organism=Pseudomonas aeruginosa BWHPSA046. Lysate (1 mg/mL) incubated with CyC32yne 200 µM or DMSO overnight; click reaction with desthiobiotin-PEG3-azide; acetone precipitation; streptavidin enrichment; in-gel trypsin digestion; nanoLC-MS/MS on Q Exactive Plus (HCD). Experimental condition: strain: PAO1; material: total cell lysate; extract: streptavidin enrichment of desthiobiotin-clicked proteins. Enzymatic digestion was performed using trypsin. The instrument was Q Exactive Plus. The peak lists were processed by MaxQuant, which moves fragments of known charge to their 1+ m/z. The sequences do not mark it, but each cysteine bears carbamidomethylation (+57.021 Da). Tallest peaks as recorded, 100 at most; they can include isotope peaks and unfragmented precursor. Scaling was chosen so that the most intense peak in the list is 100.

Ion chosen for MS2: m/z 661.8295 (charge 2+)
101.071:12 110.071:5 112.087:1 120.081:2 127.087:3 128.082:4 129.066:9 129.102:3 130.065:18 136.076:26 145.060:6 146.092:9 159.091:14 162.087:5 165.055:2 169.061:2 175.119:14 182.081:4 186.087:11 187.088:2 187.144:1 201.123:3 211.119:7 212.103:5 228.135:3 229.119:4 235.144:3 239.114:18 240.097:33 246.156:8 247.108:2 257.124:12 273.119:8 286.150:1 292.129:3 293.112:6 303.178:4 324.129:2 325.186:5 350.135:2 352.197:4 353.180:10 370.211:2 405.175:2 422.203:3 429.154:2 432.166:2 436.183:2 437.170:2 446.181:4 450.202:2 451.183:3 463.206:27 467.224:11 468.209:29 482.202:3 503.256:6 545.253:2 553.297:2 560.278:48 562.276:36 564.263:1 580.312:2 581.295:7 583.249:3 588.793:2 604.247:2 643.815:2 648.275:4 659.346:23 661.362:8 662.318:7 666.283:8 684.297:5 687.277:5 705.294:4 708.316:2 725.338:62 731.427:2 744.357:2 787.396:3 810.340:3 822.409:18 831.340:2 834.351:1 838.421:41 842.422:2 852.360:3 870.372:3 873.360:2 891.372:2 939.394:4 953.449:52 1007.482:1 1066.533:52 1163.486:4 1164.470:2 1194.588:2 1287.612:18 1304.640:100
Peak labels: 175.119 -> y1, 303.178 -> y2, 463.206 -> y3, 562.276 -> y4, 725.338 -> y5, 838.421 -> y6, 953.449 -> y7, 1066.533 -> y8, 1194.588 -> y9, 257.124 -> b2, 370.211 -> b3, 286.150 -> y2-NH3, 446.181 -> y3-NH3, 545.253 -> y4-NH3, 708.316 -> y5-NH3, 588.793 -> y9-H2O++, 239.114 -> b2-H2O, 240.097 -> b2-NH3, 352.197 -> b3-H2O, 353.180 -> b3-NH3, 467.224 -> b4-H2O, 468.209 -> b4-NH3, 580.312 -> b5-H2O, 581.295 -> b5-NH3, 744.357 -> b6-NH3, 101.071 -> a1, 201.123 -> int(LD-CO), 229.119 -> int(LD), 112.087 -> immonium R-NH3, 136.076 -> immonium Y
Sequence: QQLDLYVCQR (0.99)
Chemical formula: C56H91N17O18S | Monoisotopic mass: 1321.6449 Da | Precursor mass error: -0.3 ppm | Bonds covered: 9 of 9 | Source protein: Isocitrate dehydrogenase [NADP] (icd, Q02NB5) | Species: Pseudomonas aeruginosa | Measured neutral mass: 1321.644 Da | Residues the ladder does not order: none